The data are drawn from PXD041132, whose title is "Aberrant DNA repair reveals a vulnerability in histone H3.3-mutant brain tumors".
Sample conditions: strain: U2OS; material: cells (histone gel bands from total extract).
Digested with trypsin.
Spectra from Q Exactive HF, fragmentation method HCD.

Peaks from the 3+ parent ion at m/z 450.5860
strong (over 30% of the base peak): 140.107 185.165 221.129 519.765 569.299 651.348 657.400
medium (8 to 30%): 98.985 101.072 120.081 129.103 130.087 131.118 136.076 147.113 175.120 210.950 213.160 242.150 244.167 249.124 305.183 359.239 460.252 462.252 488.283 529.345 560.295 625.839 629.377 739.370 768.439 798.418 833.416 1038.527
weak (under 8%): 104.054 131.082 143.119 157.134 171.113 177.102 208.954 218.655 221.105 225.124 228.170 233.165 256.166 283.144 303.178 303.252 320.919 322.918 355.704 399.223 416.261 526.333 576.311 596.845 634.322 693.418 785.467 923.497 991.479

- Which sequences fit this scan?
  1) VIVDK(+56.03)YRDGTK [probable]

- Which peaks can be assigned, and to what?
  y1-H2O at 129.103 | y1-NH3 at 130.087 | imm Y at 136.076 | y1 at 147.113 | a2 at 185.165 | b2 at 213.160 | y3 at 305.183 | int VDK(+56.03) at 399.223 | y7 2+ at 462.252 | y8 2+ at 519.765 | y9-H2O 2+ at 560.295 | y9 2+ at 569.299 | y5 at 576.311 | y10 2+ at 625.839 | y6 at 739.370 | y7 at 923.497 | y8 at 1038.527

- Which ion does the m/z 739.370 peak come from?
  The annotation at m/z 739.370 is y6, which stands for the last 6 residues (YRDGTK), charge 1+.

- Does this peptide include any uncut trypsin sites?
  n = 1; after R7.

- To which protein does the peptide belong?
  2',3'-cyclic-nucleotide 3'-phosphodiesterase (CNP, P09543), residues 69 to 79.

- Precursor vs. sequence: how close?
  Calculation gives m/z 450.5856, hence an error of +0.8 ppm.